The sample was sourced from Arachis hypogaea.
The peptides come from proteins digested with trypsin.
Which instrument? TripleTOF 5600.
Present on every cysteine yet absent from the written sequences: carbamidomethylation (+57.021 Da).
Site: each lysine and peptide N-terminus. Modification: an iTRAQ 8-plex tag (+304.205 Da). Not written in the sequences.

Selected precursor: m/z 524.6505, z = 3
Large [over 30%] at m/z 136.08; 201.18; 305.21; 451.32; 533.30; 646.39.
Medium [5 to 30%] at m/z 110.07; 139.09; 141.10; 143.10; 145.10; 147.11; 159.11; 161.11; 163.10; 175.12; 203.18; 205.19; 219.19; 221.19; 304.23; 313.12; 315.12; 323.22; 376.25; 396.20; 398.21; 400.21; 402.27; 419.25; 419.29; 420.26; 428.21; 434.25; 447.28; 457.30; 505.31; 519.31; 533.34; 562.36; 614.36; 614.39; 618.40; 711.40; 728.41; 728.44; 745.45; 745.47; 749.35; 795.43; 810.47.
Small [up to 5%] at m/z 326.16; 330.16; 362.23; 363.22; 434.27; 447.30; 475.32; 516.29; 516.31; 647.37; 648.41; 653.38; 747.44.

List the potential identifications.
{"PMIVVNYK": "near certain"}

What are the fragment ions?
m/z 136.08: imm. Y
m/z 305.21: whole tag
m/z 402.27: b1
m/z 451.32: y1
m/z 505.31: a2
m/z 533.30: b2
m/z 614.39: y2
m/z 618.40: a3
m/z 646.39: b3
m/z 711.40: y3-17
m/z 728.44: y3
m/z 745.45: b4
m/z 810.47: y4-17

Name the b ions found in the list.
b1, b2, b3 and b4.

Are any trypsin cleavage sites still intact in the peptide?
No site was missed.

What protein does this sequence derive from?
Heat shock protein 70 family protein (HSP71.8, A0A445BQM2), residues 108 to 115 (other genes whose proteins hold it: 3).

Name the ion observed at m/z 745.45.
What appears at m/z 745.45 is b4, namely the first 4 residues (PMIV), charge 1+.